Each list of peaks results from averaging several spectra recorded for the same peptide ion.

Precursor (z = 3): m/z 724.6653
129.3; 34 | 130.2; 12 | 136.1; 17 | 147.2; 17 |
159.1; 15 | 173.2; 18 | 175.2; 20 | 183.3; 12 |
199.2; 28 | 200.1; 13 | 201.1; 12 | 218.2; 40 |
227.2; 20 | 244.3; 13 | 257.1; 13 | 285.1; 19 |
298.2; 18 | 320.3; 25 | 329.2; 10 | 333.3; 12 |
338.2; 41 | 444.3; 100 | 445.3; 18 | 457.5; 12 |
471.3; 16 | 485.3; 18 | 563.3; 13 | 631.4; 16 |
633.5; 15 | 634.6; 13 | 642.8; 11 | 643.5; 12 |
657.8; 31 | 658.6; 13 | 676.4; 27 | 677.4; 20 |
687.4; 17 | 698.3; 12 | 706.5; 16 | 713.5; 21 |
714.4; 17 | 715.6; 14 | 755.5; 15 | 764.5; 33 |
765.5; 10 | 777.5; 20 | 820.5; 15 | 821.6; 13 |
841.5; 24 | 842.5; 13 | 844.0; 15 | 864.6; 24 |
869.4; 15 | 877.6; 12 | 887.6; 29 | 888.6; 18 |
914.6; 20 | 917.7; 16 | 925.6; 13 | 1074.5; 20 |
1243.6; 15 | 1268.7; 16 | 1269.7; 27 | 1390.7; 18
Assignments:
y1	147.2
y2	218.2
y4	444.3
y6	706.5
y7	777.5
y8	914.6
y9	1074.5
y11^2	642.8
b3	338.2
b4	485.3
b6	687.4
b12^2	698.3
b2-H2O	183.3
b3-H2O	320.3
a2	173.2
y4 isotope	445.3
Call: SIHFSN[+0.9840]SNPLC[+57.0215]HAFDPEAK 70% / SIHFSNSN[+0.9840]PLC[+57.0215]HAFDPEAK 30%

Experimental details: Species sampled: Zea mays. For these spectra the fragmentation method was HCD. Low-resolution MS/MS; allow 0.5 m/z on fragment masses.